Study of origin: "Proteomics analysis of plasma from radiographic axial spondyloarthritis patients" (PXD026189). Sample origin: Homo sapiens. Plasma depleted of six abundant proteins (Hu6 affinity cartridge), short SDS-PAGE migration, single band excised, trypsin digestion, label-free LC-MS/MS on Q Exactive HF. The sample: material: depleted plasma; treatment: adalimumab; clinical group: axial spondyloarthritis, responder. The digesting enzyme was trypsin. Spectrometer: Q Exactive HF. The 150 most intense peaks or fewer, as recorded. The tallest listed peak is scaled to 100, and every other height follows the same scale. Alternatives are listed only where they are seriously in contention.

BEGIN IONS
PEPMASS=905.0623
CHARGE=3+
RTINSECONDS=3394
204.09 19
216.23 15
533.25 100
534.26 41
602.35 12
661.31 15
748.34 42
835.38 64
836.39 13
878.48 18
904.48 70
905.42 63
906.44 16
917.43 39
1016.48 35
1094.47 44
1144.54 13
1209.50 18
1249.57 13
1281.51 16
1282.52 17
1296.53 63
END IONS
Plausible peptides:
1) TTGGKDEEVVQC[Carbamidomethyl]LSDGW[Oxidation]SSQPTC[Carbamidomethyl]R | low, 40%
Observed mass: 2712.165 Da
Annotated peaks: {"533.25": "y4", "661.31": "y5", "748.34": "y6", "835.38": "y7", "1094.47": "y9", "1209.50": "y10", "1296.53": "y11", "917.43": "b9", "1016.48": "b10", "1144.54": "b11", "534.26": "y4 13C", "836.39": "y7 13C"}